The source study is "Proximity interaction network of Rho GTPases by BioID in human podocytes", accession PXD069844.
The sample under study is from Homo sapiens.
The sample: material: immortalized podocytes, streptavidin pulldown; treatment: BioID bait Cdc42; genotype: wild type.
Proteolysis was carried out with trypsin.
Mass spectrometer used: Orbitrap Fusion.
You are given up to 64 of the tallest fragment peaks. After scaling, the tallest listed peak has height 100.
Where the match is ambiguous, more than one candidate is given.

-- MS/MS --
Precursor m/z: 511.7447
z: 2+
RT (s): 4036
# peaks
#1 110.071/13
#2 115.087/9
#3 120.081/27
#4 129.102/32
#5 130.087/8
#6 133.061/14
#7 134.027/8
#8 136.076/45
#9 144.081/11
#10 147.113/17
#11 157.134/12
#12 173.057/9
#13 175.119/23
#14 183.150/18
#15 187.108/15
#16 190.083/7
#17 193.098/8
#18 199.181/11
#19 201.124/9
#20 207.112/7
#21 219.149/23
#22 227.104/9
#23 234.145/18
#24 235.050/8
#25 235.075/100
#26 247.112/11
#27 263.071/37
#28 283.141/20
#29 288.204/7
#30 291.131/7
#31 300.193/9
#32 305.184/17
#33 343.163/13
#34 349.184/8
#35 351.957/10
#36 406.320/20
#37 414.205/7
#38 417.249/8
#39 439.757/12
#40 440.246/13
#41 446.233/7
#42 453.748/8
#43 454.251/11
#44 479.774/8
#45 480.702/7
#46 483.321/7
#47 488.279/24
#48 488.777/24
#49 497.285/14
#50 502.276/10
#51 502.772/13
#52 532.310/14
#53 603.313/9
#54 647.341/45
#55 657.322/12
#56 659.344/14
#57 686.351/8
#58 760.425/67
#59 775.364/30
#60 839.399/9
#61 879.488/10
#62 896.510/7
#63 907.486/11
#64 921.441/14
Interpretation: TC(+58.01)LDNLASK
Posterior probability: 99%
Mods: carboxymethylation on C2
Chemical formula: C41H71N11O17S
Theoretical neutral mass: 1021.4750 Da
Precursor mass error: -0.2 ppm
From protein: Ras GTPase-activating-like protein IQGAP1 (IQGAP1, P46940)
Species: Homo sapiens
Neutral mass: 1021.475 Da
Residues whose order the peaks leave open: N5-L6
Ions assigned:
y1-H2O: 129.102
y1-NH3: 130.087
y1: 147.113
y4-NH3 2+: 201.124
y2: 234.145
a2: 235.075
b2: 263.071
y3: 305.184
internal-LDN: 343.163
y5: 532.310
y6: 647.341
y7: 760.425
y8: 921.441